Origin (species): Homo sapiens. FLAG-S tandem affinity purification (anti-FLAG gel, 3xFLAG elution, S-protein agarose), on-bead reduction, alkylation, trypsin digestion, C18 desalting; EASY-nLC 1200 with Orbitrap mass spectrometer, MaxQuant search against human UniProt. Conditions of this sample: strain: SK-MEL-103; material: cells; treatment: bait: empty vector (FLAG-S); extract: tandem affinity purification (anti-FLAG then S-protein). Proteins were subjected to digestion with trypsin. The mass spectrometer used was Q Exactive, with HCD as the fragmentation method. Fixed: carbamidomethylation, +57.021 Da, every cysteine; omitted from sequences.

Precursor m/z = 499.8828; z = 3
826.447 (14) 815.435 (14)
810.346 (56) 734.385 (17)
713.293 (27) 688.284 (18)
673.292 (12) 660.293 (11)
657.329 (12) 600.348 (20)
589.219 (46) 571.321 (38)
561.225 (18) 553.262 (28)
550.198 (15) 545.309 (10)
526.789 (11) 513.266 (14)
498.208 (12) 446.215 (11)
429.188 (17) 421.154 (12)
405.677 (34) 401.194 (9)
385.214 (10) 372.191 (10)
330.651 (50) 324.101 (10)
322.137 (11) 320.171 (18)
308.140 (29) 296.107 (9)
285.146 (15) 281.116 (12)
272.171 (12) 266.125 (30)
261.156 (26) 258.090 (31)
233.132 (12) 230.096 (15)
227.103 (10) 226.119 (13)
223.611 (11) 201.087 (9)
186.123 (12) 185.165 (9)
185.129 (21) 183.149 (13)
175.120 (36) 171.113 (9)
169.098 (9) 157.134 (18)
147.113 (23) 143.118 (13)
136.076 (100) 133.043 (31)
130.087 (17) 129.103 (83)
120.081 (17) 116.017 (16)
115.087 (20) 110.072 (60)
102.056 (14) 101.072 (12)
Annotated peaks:
147.113 y1
261.156 y2
553.262 y4
713.293 y5
810.346 y6
405.677 y6^2
266.125 b3
429.188 b4
589.219 b5
688.284 b6
129.103 y1-H2O
130.087 y1-NH3
372.191 y3-H2O
101.072 a2
401.194 a4
561.225 a5
660.293 a6
421.154 PCY internal
550.198 PCYE internal
102.056 Imm-E
110.072 Imm-H
133.043 Imm-C(cam)
136.076 Imm-Y
Proposed sequence: GAHYCVPCYENK - 0.99
Mods: only the fixed ones
Molecular formula: C64H92N18O20S2
Backbone bonds with an ion: 8 of 11
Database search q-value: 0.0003
From protein: Four and a half LIM domains protein 3 (FHL3, Q13643)
Residues whose order the peaks leave open: G1-H3, Y9-E10